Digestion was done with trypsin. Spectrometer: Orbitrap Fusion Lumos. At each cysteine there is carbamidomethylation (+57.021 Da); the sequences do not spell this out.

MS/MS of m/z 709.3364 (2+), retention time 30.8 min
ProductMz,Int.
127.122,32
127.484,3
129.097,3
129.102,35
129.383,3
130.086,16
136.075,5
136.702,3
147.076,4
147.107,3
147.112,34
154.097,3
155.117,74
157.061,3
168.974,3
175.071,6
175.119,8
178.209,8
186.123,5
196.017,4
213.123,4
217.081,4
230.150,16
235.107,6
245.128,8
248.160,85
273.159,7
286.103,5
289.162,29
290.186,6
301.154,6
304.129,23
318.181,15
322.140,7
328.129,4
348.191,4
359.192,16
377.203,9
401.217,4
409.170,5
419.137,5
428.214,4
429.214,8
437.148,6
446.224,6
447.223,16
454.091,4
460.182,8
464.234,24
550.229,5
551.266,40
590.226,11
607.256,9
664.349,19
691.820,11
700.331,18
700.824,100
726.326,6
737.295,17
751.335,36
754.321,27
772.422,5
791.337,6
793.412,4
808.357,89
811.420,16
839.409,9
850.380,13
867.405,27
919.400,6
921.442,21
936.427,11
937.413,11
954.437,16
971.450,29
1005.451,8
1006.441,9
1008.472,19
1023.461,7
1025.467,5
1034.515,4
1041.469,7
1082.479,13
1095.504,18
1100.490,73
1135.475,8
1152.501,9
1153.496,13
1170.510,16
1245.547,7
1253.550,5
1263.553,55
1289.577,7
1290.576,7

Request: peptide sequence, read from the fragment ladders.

The neutral mass of the precursor (m/z 709.3364, 2+) is 1416.658 Da.

In the y series, reading runs from the C-terminus and begins at water plus a proton (19.018):
y1 147.112: +128.094 = K
y2 248.160: +101.048 = T
y3 377.203: +129.043 = E
y4 464.234: +87.031 = S
y5 551.266: +87.032 = S
y6 664.349: +113.083 = L/I
y7 811.420: +147.071 = F
y8 971.450: +160.030 = C(+57.02)
y9 1100.490: +129.040 = E
y10 1263.553: +163.063 = Y
Going from the last y ion to the whole peptide (MH+): 154.11 = K with the terminal +26.02

The b ladder begins at 1.007 (a proton) and is read from the N-terminus:
b1 155.117: +154.110 = K with the terminal +26.02
b2 318.181: +163.064 = Y
b3 447.223: +129.042 = E
b4 607.256: +160.033 = C(+57.02)
b5 754.321: +147.065 = F
b6 867.405: +113.084 = L/I
b7 954.437: +87.032 = S
b8 1041.469: +87.032 = S
b9 1170.510: +129.041 = E
Remaining mass between the last b ion and MH+ - H2O: 229.14 = possibly K + T

matched_peptide = [+26.0157]-KYECFLSSETK; calculated_mass = 1416.660 Da. The steps do not tell L from I, so the letters chosen there are not shown by the ladders.

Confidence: 90%
Identified fragments:
* 127.122 = a1
* 129.102 = y1-H2O
* 130.086 = y1-NH3
* 136.075 = imm. Y
* 147.076 = int. SS-CO
* 147.112 = y1
* 155.117 = b1
* 157.061 = int. SS-H2O
* 175.071 = int. SS
* 217.081 = int. SE
* 230.150 = y2-H2O
* 248.160 = y2
* 290.186 = a2
* 301.154 = b2-NH3
* 318.181 = b2
* 348.191 = int. FLS
* 359.192 = y3-H2O
* 377.203 = y3
* 419.137 = int. ECF-H2O
* 429.214 = b3-H2O
* 437.148 = int. ECF
* 446.224 = y4-H2O
* 447.223 = b3
* 464.234 = y4
* 550.229 = int. ECFL
* 551.266 = y5
* 590.226 = b4-NH3
* 607.256 = b4
* 664.349 = y6
* 700.331 = p-H2O++
* 700.824 = p-NH3++
* 726.326 = a5
* 737.295 = b5-NH3
* 754.321 = b5
* 793.412 = y7-H2O
* 811.420 = y7
* 839.409 = a6
* 850.380 = b6-NH3
* 867.405 = b6
* 936.427 = b7-H2O
* 937.413 = b7-NH3
* 954.437 = b7
* 971.450 = y8
* 1023.461 = b8-H2O
* 1041.469 = b8
* 1082.479 = y9-H2O
* 1100.490 = y9
* 1152.501 = b9-H2O
* 1153.496 = b9-H2O iso1
* 1170.510 = b9
* 1245.547 = y10-H2O
* 1253.550 = b10-H2O
* 1263.553 = y10